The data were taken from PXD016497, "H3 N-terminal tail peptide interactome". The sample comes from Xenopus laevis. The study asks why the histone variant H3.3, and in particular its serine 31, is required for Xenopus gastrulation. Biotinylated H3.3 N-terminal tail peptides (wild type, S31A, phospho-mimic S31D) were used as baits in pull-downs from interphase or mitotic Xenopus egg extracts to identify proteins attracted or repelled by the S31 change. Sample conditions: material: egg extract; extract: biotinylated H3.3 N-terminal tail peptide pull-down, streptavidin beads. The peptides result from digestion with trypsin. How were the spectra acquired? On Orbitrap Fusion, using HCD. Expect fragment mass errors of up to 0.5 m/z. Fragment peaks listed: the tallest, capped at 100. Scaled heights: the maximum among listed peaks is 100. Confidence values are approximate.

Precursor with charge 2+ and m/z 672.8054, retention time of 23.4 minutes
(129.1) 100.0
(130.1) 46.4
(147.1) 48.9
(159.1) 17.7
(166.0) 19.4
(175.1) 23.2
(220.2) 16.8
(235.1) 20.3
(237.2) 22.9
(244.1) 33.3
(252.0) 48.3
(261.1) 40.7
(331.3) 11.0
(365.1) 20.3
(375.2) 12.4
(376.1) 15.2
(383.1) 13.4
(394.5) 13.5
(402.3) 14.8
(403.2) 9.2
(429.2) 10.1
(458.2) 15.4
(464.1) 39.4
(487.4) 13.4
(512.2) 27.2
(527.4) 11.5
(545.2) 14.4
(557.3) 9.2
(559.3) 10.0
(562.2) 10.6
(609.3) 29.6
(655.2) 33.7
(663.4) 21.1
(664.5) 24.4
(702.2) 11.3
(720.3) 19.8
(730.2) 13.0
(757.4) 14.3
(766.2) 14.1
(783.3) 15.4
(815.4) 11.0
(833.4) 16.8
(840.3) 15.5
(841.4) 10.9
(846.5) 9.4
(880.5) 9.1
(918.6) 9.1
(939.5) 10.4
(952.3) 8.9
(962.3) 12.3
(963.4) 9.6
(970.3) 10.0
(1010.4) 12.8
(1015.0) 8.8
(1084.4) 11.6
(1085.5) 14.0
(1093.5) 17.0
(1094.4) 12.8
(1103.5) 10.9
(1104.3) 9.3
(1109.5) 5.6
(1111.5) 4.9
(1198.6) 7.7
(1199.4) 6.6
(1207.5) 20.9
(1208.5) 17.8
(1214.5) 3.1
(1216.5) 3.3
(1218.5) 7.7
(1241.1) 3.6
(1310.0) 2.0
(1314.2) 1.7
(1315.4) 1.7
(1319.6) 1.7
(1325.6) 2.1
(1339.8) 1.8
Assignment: HNMEIGTWDNK
Certainty: near certain
Chemical formula: C57H85N17O19S | Calculated monoisotopic mass: 1343.5928 Da | Precursor mass error: +2.5 ppm | Share of listed intensity explained: 51% | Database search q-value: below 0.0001 | Measured neutral mass: 1343.596 Da
Ions assigned: 129.1 [y1-H2O] | 147.1 [y1] | 252.0 [b2] | 261.1 [y2] | 244.1 [y2-NH3] | 512.2 [b4] | 663.4 [y5] | 1207.5 [y10] | 235.1 [b2-NH3] | 365.1 [b3-H2O] | 720.3 [y6] | 1208.5 [y10 M+1] | 159.1 [imm(W)] | 1093.5 [y9] | 833.4 [y7] | 783.3 [b7] | 376.1 [y3] | 545.2 [y4-NH3] | 766.2 [b7-NH3] | 383.1 [b3] | 1094.4 [y9 M+1] | 962.3 [y8] | 1084.4 [b9] | 815.4 [y7-H2O] | 562.2 [y4] | 963.4 [y8 M+1] | 1198.6 [b10] | 1199.4 [b10 M+1]